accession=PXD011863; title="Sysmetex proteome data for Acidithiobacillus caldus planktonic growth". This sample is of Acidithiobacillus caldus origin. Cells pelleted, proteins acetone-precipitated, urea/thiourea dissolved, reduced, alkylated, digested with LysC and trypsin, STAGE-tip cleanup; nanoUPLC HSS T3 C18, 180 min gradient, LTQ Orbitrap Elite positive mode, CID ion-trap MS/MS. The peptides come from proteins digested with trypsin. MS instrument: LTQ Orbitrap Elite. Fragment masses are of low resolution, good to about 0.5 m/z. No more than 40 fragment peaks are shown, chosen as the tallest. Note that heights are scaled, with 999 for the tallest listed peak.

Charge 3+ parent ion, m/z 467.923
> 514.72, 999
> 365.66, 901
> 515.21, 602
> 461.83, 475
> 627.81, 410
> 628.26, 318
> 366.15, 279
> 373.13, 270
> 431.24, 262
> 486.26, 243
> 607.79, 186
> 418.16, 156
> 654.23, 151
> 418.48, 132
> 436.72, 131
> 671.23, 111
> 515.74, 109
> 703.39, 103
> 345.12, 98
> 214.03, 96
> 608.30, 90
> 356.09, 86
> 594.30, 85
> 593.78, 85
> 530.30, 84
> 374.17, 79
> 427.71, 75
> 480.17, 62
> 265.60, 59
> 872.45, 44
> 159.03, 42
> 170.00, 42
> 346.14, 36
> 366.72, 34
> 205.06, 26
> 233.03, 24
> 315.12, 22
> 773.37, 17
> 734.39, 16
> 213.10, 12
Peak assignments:
| m/z | ion |
|---|---|
| 431.24 | y4 |
| 530.30 | y5 +V |
| 265.60 | y5++ |
| 315.12 | y6++ +V |
| 365.66 | y7++ +T |
| 480.17 | y9++ +PM |
| 773.37 | b7 |
| 872.45 | b8 +V |
| 436.72 | b8++ |
| 486.26 | b9++ +V |
| 514.72 | b10++ +G |
| 654.23 | b6-H2O |
| 427.71 | b8-H2O++ |
| 461.83 | p-H2O+++ |
Candidate: SDKIPMTVVGAQR - secure, 99%
Elemental formula: C59H104N18O19S; Bond coverage: 6 of 12; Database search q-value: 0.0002; Observed mass: 1400.747 Da; Order taken from the database: S1-I4, P5-M6, A11-R13